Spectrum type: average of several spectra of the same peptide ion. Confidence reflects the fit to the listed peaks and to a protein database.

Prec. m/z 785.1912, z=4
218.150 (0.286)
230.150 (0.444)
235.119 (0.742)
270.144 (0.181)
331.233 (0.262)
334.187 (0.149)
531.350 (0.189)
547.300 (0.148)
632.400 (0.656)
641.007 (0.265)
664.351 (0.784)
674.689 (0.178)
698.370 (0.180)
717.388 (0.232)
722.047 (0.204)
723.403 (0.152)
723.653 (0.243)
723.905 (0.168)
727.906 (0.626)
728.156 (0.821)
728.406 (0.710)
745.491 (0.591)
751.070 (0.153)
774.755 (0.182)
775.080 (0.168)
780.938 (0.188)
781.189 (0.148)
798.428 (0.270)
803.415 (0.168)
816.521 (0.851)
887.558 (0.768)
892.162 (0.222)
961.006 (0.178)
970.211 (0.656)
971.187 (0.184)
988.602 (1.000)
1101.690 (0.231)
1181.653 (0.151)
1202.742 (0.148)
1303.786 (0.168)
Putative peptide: TKPHVNVGTIGHVDH[Carbamidomethyl]GKTTLTAAITTVLAK (confidence 50%); else TKPHVNVGTIGH[Carbamidomethyl]VDHGKTTLTAAITTVLAK (confidence 20%); else TKPHVNVGTIGHVDHGK[Carbamidomethyl]TTLTAAITTVLAK (confidence 15%); else TKPH[Carbamidomethyl]VNVGTIGHVDHGKTTLTAAITTVLAK (confidence 10%)
Localization is not certain.
Peak labels (top candidate): 218.150 -> y2; 230.150 -> b2; 235.119 -> int PH; 331.233 -> y3; 334.187 -> int PHV; 531.350 -> y5; 547.300 -> int PHVNV; 632.400 -> y6; 717.388 -> b20^3; 727.906 -> y28^4; 728.156 -> y28^4 13C; 728.406 -> y28^4 13C2; 745.491 -> y7; 751.070 -> b21^3; 774.755 -> b22^3; 775.080 -> b22^3 13C; 780.938 -> precursor-NH3^4; 781.189 -> precursor-NH3^4 13C; 798.428 -> b23^3; 816.521 -> y8; 887.558 -> y9; 892.162 -> y26^3; 970.211 -> y28^3; 988.602 -> y10; 1101.690 -> y11; 1181.653 -> y23^2; 1202.742 -> y12; 1303.786 -> y13

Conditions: Material from Escherichia coli was analysed. Fragment ions were generated by HCD.